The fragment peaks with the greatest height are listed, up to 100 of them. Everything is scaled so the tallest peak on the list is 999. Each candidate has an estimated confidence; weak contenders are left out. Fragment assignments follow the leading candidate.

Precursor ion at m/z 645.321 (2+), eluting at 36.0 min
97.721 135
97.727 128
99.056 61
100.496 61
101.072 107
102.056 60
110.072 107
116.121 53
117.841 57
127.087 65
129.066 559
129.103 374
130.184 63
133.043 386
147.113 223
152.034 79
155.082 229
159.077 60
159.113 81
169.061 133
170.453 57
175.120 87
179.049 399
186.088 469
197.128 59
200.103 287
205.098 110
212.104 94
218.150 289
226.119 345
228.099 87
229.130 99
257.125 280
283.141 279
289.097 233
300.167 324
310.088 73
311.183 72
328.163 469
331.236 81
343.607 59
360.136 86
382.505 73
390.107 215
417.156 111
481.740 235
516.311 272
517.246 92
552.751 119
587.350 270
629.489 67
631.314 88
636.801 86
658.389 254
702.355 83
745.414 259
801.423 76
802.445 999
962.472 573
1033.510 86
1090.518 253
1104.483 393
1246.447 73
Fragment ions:
101.072 → a2
129.066 → b2
129.103 → y1-18
133.043 → imm(C(cam))
147.113 → y1
159.077 → SA internal
186.088 → GQ internal
200.103 → b3
218.150 → y2
229.130 → a4
257.125 → b4
289.097 → GAC(cam) internal
300.167 → a5
328.163 → b5
331.236 → y3
360.136 → AGAC(cam) internal
481.740 → y10^2
516.311 → y5
587.350 → y6
636.801 → p-17^2
658.389 → y7
745.414 → y8
802.445 → y9
962.472 → y10
1033.510 → y11
1090.518 → y12
What it could be:
  GAAGAC(cam)GSAAGQIAK (confident, 99%)
Matched intensity: 63% | Bond coverage: 12 of 14 | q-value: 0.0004 | Measured neutral mass: 1288.627 Da | Termini: one end was not made by the enzyme

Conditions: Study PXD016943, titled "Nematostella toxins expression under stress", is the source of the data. Biological source: Nematostella vectensis. Sample conditions: material: whole polyps (3 females pooled); strain: North Carolina population; treatment: control (20 °C, normal conditions). The sample was digested using trypsin. Setup: Q Exactive, HCD.